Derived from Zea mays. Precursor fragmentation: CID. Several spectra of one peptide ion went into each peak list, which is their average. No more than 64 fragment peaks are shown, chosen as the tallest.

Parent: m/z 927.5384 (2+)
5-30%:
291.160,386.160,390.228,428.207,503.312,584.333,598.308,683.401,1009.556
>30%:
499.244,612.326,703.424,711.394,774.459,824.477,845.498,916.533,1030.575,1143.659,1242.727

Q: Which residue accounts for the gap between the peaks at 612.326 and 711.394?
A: Between the peaks lies a gap of 99.068, matching valine (V), for which the residue mass is 99.068.

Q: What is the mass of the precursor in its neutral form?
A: 1853.062 Da, the result of (m/z minus 1.00728) times 2.

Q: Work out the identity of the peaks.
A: 291.160 is y3 +SGK; 390.228 is y4 +V; 503.312 is y5 +L; 703.424 is y7 +SL; 774.459 is y8 +A; 845.498 is y9 +A; 916.533 is y10 +A; 1030.575 is y11 +N; 1143.659 is y12 +L; 1242.727 is y13 +V; 428.207 is b5; 499.244 is b6 +A; 612.326 is b7 +L; 711.394 is b8 +V; 824.477 is b9 +L; 1009.556 is b11 +NA; 584.333 is a7; 683.401 is a8

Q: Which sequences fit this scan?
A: GAIADALVLNAAASLLVSGK
Conf.: 99%
Other contenders: none

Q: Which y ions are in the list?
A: y3, y4, y5, y7, y8, y9, y10, y11, y12 and y13.

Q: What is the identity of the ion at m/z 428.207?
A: The ion at m/z 428.207 is b5, corresponding to the first 5 residues (GAIAD), charge 1+.

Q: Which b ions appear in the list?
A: b5, b6, b7, b8, b9 and b11.